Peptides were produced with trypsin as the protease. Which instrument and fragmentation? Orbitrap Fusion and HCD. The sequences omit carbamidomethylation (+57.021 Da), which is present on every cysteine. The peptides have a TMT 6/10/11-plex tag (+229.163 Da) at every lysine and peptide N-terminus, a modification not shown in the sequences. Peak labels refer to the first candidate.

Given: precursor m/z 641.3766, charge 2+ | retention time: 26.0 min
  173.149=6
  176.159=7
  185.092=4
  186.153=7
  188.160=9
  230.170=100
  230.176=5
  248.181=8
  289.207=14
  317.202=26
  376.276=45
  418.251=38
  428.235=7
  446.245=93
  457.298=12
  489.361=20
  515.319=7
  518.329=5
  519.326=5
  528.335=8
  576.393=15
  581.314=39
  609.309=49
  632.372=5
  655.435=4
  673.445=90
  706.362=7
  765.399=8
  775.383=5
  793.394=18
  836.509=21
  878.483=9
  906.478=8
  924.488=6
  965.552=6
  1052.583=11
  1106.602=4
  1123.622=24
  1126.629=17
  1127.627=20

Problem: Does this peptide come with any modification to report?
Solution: No, nothing to report.

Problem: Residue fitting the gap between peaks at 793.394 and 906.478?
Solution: gap=113.084; residue=leucine or isoleucine (L/I); residue mass=113.084

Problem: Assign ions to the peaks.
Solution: y1 376.276, y2 489.361, y3 576.393, y4 673.445, y5 836.509, y6 965.552, b1 317.202, b2 446.245, b3 609.309, b4 706.362, b5 793.394, b6 906.478, y4-H2O 655.435, b2-H2O 428.235, b5-H2O 775.383, a1 289.207, a2 418.251, a3 581.314, a5 765.399, a6 878.483, prec-H2O^2+ 632.372, PS internal 185.092, whole tag 230.170

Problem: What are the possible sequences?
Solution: {"SEYPSLK": 0.99}